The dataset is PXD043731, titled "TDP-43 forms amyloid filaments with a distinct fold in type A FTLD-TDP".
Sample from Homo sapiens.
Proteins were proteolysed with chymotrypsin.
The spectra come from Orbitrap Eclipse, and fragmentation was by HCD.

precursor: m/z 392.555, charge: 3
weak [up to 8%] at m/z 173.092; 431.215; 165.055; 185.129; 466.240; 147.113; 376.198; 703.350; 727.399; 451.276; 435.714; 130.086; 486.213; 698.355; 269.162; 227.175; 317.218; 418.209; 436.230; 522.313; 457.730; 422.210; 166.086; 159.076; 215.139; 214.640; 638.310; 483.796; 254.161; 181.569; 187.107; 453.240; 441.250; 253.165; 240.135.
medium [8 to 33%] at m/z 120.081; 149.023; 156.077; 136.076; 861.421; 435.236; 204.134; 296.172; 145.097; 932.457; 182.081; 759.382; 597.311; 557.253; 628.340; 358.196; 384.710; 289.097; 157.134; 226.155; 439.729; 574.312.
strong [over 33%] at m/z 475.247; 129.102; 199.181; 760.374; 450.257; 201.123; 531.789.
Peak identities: 136.076 (Y immonium) | 145.097 (internal-AT-CO) | 157.134 (internal-IA-CO) | 159.076 (internal-TG) | 173.092 (internal-AT) | 182.081 (y1) | 185.129 (internal-IA) | 199.181 (a2) | 227.175 (b2) | 254.161 (internal-RP) | 296.172 (y4^2) | 418.209 (y3-NH3) | 431.215 (y7-NH3^2) | 435.236 (y3) | 439.729 (y7^2) | 466.240 (y8-H2O^2) | 475.247 (y8^2) | 531.789 (y9^2) | 574.312 (y4-NH3) | 703.350 (y5-NH3) | 760.374 (y6-NH3) | 861.421 (y7-NH3) | 932.457 (y8-NH3)
First choice: LIATGERPRY
Confidence in the match: 99%
Molecular formula: C52H86N16O15 | Theoretical neutral mass: 1174.6459 Da | Explained intensity: 49% | From protein: Thioredoxin reductase 1, cytoplasmic (TXNRD1, Q16881) | Location: 308-317 | Precursor neutral mass: 1174.643 Da